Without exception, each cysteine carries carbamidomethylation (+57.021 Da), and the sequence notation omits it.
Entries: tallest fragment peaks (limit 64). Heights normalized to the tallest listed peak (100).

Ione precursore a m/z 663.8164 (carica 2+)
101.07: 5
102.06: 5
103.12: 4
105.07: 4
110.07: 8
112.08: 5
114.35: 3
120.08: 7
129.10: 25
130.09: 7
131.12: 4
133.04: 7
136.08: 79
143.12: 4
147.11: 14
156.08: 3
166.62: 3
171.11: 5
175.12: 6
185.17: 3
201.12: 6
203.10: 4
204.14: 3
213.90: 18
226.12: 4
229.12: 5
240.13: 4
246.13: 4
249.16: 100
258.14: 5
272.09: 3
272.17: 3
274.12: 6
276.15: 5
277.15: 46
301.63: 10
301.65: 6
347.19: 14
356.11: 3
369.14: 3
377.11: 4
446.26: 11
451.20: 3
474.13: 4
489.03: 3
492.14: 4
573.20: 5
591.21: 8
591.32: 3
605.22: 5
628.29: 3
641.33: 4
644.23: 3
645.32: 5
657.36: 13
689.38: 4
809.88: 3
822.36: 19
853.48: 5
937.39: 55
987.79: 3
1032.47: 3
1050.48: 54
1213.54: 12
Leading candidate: IYIDCSEVAEK
Confidence: almost certain, 99%
Other candidates: nothing close
Mods: only the fixed ones
Molecular formula: C57H91N13O21S
Calculated monoisotopic mass: 1325.6173 Da
Peak identities:
102.06: imm. E
129.10: y1-H2O
130.09: y1-NH3
133.04: imm. C(cam)
136.08: imm. Y
143.12: internal-VA-CO
147.11: y1
171.11: internal-VA
201.12: internal-ID-CO
229.12: internal-ID
249.16: a2
258.14: y2-H2O
276.15: y2
277.15: b2
347.19: y3
377.11: internal-CSE
446.26: y4
492.14: internal-DCSE
822.36: y7
937.39: y8
1032.47: y9-H2O
1050.48: y9
1213.54: y10

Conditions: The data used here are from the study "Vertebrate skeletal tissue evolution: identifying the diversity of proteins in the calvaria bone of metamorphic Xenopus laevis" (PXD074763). Sample organism: Xenopus laevis. The protein sample was treated with trypsin for digestion. Instrument and fragmentation method: Q Exactive HF-X, HCD.